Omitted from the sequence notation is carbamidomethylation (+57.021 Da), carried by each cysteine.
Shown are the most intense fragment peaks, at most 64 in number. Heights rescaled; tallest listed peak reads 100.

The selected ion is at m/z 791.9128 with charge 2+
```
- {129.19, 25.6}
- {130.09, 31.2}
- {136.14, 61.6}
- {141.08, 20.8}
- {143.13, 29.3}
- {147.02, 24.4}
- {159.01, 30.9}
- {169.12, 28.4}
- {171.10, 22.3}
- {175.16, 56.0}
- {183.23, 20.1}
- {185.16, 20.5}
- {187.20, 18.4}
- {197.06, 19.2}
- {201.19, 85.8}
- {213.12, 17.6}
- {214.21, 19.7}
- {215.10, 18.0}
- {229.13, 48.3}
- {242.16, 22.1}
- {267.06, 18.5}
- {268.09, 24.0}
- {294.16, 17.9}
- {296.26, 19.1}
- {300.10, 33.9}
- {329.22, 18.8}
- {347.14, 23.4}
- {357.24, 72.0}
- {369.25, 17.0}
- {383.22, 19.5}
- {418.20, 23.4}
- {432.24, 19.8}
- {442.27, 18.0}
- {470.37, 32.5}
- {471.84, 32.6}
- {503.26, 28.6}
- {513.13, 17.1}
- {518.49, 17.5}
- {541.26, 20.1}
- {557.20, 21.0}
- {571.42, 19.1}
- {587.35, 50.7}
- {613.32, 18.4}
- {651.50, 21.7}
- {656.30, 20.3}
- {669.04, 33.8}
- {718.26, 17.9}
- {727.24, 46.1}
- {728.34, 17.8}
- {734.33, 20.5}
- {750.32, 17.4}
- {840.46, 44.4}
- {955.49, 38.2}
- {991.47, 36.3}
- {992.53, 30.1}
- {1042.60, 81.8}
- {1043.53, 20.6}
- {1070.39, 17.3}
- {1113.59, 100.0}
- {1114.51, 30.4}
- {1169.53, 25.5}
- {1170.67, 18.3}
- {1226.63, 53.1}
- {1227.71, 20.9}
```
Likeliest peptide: DLQLASDISHALSGR (prob. 99%)
PTMs: none
Elemental formula: C66H111N21O24
Precursor error: -0.0 ppm
Explained intensity: 48%
Bonds covered: 11 of 14
From protein: Glyoxalase-like domain-containing protein (MSMEG_2620, A0QVL9)
Position in protein: 81-95
Species: Mycolicibacterium smegmatis
Observed mass: 1581.811 Da
Fragment annotation: y(1)+ at 175.16 | a(2)+ at 201.19 | y(2)-H2O+ at 214.21 | b(2)+ at 229.13 | a(3)+ at 329.22 | b(3)+ at 357.24 | y(4)+ at 432.24 | a(4)+ at 442.27 | b(4)+ at 470.37 | y(5)+ at 503.26 | b(5)+ at 541.26 | y(11)++ at 557.20 | y(7)+ at 727.24 | y(7)+ isotope at 728.34 | y(14)++ at 734.33 | y(8)+ at 840.46 | y(9)+ at 955.49 | y(10)+ at 1042.60 | y(10)+ isotope at 1043.53 | y(11)+ at 1113.59 | y(11)+ isotope at 1114.51 | y(12)+ at 1226.63 | y(12)+ isotope at 1227.71

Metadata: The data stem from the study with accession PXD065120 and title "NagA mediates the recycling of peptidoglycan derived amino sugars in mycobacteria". Material from Mycolicibacterium smegmatis was analysed. Peptides were generated by digestion with trypsin. Analysis was carried out on Orbitrap Fusion. The fragment scans are low resolution (about ±0.5 m/z).